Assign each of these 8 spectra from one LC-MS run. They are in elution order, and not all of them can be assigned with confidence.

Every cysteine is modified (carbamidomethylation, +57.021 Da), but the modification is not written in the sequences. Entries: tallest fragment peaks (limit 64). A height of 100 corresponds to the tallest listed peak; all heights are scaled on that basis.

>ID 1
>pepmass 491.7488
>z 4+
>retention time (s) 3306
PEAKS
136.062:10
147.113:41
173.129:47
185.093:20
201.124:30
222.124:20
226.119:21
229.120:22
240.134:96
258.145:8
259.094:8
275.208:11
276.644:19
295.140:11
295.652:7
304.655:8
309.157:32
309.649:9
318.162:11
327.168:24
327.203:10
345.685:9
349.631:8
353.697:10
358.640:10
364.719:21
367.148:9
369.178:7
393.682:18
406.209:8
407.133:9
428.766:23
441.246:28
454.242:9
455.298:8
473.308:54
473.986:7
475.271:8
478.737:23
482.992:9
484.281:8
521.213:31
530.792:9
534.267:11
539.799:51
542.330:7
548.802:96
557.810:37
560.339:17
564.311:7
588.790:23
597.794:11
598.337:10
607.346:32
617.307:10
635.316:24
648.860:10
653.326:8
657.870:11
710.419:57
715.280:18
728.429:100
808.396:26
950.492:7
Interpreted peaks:
* 147.11 = y1 +K
* 275.21 = y2 +K
* 473.31 = y4 +PT
* 560.34 = y5 +S
* 728.43 = y7 +PA
* 364.72 = y7^2+
* 428.77 = y8^2+ +K
* 557.81 = y10^2+ +EE
* 607.35 = y11^2+ +V
* 657.87 = y12^2+ +T
* 258.15 = b2 +EK
* 455.30 = y4-H2O
* 542.33 = y5-H2O
* 710.42 = y7-H2O
* 484.28 = y9-H2O^2+
* 548.80 = y10-H2O^2+
* 598.34 = y11-H2O^2+
* 648.86 = y12-H2O^2+
* 240.13 = b2-H2O
* 327.17 = b3-H3PO4
* 407.13 = b3-H2O
* 276.64 = b5-H3PO4^2+
* 653.33 = b6-H3PO4
* 367.15 = b6-H2O^2+
* 173.13 = internal TV-CO
* 185.09 = internal SP
* 201.12 = internal TV
* 226.12 = internal PQ
* 229.12 = internal VE
* 259.09 = internal EE
* 327.20 = internal PTK
* 521.21 = internal KS(ph)PQ
Rank 1: EKS(ph)PQTVEEKPASPTKK
Posterior probability: 98%

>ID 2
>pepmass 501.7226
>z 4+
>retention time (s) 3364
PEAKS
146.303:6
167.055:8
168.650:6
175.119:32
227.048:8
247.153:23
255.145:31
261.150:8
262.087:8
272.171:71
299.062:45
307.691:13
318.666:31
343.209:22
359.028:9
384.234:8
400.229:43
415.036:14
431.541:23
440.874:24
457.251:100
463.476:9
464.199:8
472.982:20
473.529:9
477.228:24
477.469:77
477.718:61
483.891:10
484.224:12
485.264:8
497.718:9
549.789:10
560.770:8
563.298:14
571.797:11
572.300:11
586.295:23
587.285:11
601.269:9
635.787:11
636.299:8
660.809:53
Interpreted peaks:
* 175.12 = y1 +R
* 272.17 = y2 +P
* 343.21 = y3 +A
* 400.23 = y4 +G
* 457.25 = y5 +G
* 586.30 = y6 +E
* 384.23 = b4
* 261.15 = b5^2+ +H
* 318.67 = b6^2+ +D
* 473.53 = b13^3+
* 255.15 = y2-NH3
* 635.79 = y13-H3PO4^2+
* 560.77 = b11-H3PO4^2+
* 660.81 = b13-H3PO4^2+
* 477.23 = parent-H3PO4^4+
Rank 1: GGIRHDSGS(ph)RDAEEGGAPR
Posterior probability: 50%
Competing matches: GGIRHDS(ph)GSRDAEEGGAPR (50%)

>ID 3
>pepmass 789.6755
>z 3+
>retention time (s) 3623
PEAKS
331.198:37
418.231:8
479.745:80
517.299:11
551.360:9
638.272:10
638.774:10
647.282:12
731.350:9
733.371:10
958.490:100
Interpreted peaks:
* 331.20 = y3 +PSK
* 418.23 = y4 +S
* 517.30 = y5 +V
* 733.37 = y7 +SE
* 958.49 = y9 +PQ
* 479.75 = y9^2+
Rank 1: KRTESEAS(ph)GTTT(ph)PQSEVSPSK
Posterior probability: 15%
Competing matches: KRTES(ph)EASGTTT(ph)PQSEVSPSK (15%); KRTESEASGT(ph)TT(ph)PQSEVSPSK (10%); KRT(ph)ESEASGTTT(ph)PQSEVSPSK (5%)

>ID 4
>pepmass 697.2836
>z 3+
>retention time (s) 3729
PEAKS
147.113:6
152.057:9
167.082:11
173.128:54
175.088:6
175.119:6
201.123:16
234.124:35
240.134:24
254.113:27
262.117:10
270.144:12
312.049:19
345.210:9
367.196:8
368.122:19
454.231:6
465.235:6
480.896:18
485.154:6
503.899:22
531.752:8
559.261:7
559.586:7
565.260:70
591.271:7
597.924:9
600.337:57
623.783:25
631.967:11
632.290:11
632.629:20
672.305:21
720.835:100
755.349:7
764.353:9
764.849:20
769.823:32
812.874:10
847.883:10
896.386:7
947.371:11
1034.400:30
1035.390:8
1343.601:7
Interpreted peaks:
* 175.12 = y1 +R
* 531.75 = y8^2+
* 769.82 = y12^2+
* 201.12 = b2 +SI
* 368.12 = b3 +S(ph)
* 465.24 = y7-H2O^2+
* 623.78 = y10-H3PO4^2+
* 1343.60 = y11-H3PO4
* 672.31 = y11-H3PO4^2+
* 720.84 = y12-H3PO4^2+
* 764.35 = y13-H3PO4^2+
* 812.87 = y14-H3PO4^2+
* 270.14 = b3-H3PO4
* 367.20 = b4-H3PO4
* 454.23 = b5-H3PO4
* 173.13 = a2
Rank 1: SIS(ph)PSPPS(ph)DDEEKEKER
Posterior probability: 98%

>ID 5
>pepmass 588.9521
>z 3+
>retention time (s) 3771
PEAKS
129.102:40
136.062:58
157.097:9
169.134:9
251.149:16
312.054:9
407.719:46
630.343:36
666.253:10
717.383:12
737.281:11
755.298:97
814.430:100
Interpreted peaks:
* 630.34 = y5
* 717.38 = y6 +S
* 814.43 = y7 +P
* 407.72 = y7^2+
* 755.30 = b7
* 129.10 = y1-H2O
* 666.25 = b6-H2O
* 737.28 = b7-H2O
Rank 1: KS(ph)SDVSAPVPSPEKEK
Posterior probability: 40%
Competing matches: KSS(ph)DVSAPVPSPEKEK (35%); KSSDVS(ph)APVPSPEKEK (15%)

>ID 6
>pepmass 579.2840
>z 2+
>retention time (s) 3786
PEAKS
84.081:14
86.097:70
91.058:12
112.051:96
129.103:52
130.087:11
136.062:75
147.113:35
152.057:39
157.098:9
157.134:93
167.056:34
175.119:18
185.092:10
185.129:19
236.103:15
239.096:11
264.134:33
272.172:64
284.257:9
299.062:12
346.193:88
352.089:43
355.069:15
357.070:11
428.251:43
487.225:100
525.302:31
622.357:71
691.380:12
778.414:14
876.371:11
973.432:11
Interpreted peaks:
* 147.11 = y1 +K
* 428.25 = y4 +PPS
* 525.30 = y5 +P
* 622.36 = y6 +P
* 876.37 = y8 +SS(ph)
* 973.43 = y9 +P
* 487.23 = y9^2+
* 185.13 = b2 +AL
* 129.10 = y1-H2O
* 130.09 = y1-NH3
* 691.38 = y7-H3PO4
* 346.19 = y7-H3PO4^2+
* 778.41 = y8-H3PO4
* 157.13 = a2
* 157.10 = internal PS-CO
* 185.09 = internal PS
* 352.09 = internal PSS(ph)
* 84.08 = imm K-NH3
* 86.10 = imm L/I
Rank 1: ALPSS(ph)PPPPSK
Posterior probability: 95%

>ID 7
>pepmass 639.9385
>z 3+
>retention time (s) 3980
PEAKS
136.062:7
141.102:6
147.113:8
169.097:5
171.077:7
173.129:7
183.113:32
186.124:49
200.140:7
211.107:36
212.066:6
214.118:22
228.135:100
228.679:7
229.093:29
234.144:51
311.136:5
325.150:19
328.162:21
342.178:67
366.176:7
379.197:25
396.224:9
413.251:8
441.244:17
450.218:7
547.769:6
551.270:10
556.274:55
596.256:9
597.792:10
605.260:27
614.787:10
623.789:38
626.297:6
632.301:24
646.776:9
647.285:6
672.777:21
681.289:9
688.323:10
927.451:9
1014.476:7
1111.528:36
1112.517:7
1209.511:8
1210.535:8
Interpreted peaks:
* 147.11 = y1 +K
* 234.14 = y2 +S
* 450.22 = y4 +SE
* 551.27 = y5 +T
* 688.32 = y6 +H
* 1209.51 = y11
* 605.26 = y11^2+
* 228.14 = b2 +LN
* 342.18 = b3 +N
* 441.24 = b4 +V
* 927.45 = y9-H3PO4
* 1014.48 = y10-H3PO4
* 1111.53 = y11-H3PO4
* 556.27 = y11-H3PO4^2+
* 596.26 = y11-H2O^2+
* 646.78 = y12-H3PO4^2+
* 211.11 = b2-NH3
* 325.15 = b3-NH3
* 200.14 = a2
* 413.25 = a4
* 186.12 = internal NV-CO
* 214.12 = internal NV
* 229.09 = internal NN
* 328.16 = internal NNV
Rank 1: LNNVST(ph)PSGS(ph)LHTSESK
Posterior probability: 75%
Competing matches: LNNVST(ph)PS(ph)GSLHTSESK (20%)

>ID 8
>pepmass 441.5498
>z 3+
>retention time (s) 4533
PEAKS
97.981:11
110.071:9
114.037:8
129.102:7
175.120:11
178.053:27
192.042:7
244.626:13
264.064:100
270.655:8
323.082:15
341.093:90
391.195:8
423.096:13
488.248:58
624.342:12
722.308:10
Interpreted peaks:
* 175.12 = y1 +R
* 391.20 = y3 +SE
* 488.25 = y4 +P
* 244.63 = y4^2+
* 722.31 = b6
* 624.34 = b6-H3PO4
Rank 1: KLS(ph)PSELPSER
Posterior probability: 75%
Competing matches: KLSPS(ph)ELPSER (15%)

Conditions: The sample analysed here came from Caenorhabditis elegans. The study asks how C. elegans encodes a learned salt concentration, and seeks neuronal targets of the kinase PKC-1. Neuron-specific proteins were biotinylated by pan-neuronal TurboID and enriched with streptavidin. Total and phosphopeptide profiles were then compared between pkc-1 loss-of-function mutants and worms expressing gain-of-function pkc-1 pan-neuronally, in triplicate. The sample: material: whole animals, neuronal proteins labelled by TurboID; genotype: pkc-1(nj3) loss of function; pan-neuronal TurboID; time: young adult; extract: streptavidin-enriched proteins, phosphopeptides. The protein sample was treated with trypsin for digestion. The fragmentation method was HCD, and the measurements were made on Q Exactive HF.